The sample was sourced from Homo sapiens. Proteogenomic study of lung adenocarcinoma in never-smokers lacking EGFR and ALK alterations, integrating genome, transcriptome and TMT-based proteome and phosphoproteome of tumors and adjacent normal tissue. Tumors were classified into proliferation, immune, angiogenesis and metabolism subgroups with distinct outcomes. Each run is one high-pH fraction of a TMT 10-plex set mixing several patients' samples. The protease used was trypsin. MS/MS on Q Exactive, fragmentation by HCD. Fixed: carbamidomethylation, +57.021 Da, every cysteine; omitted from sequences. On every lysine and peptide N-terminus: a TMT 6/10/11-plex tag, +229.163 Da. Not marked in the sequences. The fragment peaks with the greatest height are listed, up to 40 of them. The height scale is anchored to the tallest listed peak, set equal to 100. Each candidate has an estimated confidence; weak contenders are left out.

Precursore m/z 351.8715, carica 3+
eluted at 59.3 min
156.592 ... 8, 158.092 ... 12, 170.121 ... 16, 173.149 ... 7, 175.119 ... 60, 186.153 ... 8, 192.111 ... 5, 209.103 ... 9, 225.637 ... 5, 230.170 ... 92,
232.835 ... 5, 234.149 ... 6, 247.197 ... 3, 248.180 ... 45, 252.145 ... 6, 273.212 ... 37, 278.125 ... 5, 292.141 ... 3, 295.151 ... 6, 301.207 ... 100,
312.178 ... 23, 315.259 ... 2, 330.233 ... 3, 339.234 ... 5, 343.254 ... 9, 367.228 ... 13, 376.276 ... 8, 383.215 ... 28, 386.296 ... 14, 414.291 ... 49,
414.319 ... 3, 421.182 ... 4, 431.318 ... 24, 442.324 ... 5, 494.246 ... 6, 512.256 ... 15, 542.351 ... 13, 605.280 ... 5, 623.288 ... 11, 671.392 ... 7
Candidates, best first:
- ALQEAHR (99%)
Molecular formula: C42[13C]4H77N14[15N]O13
Bonds covered: 6 of 6
Precursor neutral mass: 1052.593 Da
Stretches of unproven order: none
Fragment annotation:
156.592 ... 8 [y2 2+], 158.092 ... 12 [y1-NH3], 170.121 ... 16 [unknown], 173.149 ... 7 [unknown], 175.119 ... 60 [y1], 186.153 ... 8 [unknown], 192.111 ... 5 [y3 2+], 209.103 ... 9 [int(AH)], 225.637 ... 5 [unknown], 230.170 ... 92 [intact tag],
232.835 ... 5 [unknown], 234.149 ... 6 [unknown], 247.197 ... 3 [unknown], 248.180 ... 45 [unknown], 252.145 ... 6 [unknown], 273.212 ... 37 [a1], 278.125 ... 5 [unknown], 292.141 ... 3 [unknown], 295.151 ... 6 [y2-NH3], 301.207 ... 100 [b1],
312.178 ... 23 [y2], 315.259 ... 2 [unknown], 330.233 ... 3 [unknown], 339.234 ... 5 [unknown], 343.254 ... 9 [unknown], 367.228 ... 13 [unknown], 376.276 ... 8 [unknown], 383.215 ... 28 [y3], 386.296 ... 14 [a2], 414.291 ... 49 [b2],
414.319 ... 3 [unknown], 421.182 ... 4 [unknown], 431.318 ... 24 [unknown], 442.324 ... 5 [unknown], 494.246 ... 6 [y4-H2O], 512.256 ... 15 [y4], 542.351 ... 13 [b3], 605.280 ... 5 [unknown], 623.288 ... 11 [y5-NH3], 671.392 ... 7 [b4]